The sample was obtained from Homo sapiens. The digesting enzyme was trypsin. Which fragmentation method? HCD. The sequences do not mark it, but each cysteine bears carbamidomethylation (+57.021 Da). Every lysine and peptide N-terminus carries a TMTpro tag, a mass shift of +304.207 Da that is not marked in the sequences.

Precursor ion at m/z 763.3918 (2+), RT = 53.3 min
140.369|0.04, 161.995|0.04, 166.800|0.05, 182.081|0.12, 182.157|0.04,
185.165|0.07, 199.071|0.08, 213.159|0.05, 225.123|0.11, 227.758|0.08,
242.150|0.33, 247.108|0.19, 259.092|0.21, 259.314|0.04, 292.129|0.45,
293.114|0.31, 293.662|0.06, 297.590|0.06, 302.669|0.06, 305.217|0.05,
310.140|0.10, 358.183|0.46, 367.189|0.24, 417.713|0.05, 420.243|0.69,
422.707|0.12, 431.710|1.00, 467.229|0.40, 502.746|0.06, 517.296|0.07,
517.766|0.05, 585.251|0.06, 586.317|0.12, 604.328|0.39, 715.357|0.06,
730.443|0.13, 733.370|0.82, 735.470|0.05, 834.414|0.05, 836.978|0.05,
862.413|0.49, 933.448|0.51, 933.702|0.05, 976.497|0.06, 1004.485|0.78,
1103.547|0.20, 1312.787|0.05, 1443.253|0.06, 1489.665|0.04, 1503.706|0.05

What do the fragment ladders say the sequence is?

The precursor, m/z 763.3918 with charge state 2+, has neutral mass 1524.769 Da.

The b series is read from the N-terminus and starts from a proton (1.007):
b1 420.243: +419.236 = D with the terminal +304.21
b2 517.296: +97.053 = P
b3 604.328: +87.032 = S
b4 733.370: +129.042 = E
b5 862.413: +129.043 = E
b6 933.448: +71.035 = A
b7 1004.485: +71.037 = A
b8 1103.547: +99.062 = V
Whole peptide (MH+, less water) minus the last b ion: 404.22 = an unresolved gap

The steps fix DPSEEAAV{404.22}, where a mass stands for residues that they leave open.

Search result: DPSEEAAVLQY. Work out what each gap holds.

LQY weighs 404.206, for the gap of 404.22.
The whole peptide comes to 1524.763 Da, against 1524.769 measured.

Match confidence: confident
Peaks accounted for: y1 182.08; y2 310.14; b1 420.24; b2 517.30; b3 604.33; b4 733.37; b5 862.41; b6 933.45; b7 1004.49; b8 1103.55; y2-H2O 292.13; y2-NH3 293.11; b3-H2O 586.32; b4-H2O 715.36; a5 834.41; a7 976.50; internal-VL-CO 185.17; internal-VL 213.16; internal-LQ 242.15; internal-EE 259.09; internal-PSEEAA 585.25; cleaved tag 305.22